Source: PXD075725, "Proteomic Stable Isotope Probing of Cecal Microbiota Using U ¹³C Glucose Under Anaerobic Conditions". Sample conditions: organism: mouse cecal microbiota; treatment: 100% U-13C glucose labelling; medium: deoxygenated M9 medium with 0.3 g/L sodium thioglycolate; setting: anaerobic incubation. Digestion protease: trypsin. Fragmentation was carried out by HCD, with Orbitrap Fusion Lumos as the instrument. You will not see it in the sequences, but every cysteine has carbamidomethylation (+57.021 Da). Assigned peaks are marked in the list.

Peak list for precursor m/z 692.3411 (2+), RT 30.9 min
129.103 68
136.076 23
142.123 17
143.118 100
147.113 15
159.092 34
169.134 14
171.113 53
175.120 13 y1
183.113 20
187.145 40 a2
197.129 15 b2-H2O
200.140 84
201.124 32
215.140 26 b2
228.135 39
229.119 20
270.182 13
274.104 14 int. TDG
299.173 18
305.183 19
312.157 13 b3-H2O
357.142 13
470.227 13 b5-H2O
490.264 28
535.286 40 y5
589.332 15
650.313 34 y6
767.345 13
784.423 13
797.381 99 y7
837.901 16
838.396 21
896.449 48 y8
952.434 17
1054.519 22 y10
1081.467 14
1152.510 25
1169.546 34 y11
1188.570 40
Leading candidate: LTDGTVFDSSVSR, probability 0.99
Calculated monoisotopic mass: 1382.6678 Da
Cleavages seen: 7 of 12
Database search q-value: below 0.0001
Measured neutral mass: 1382.668 Da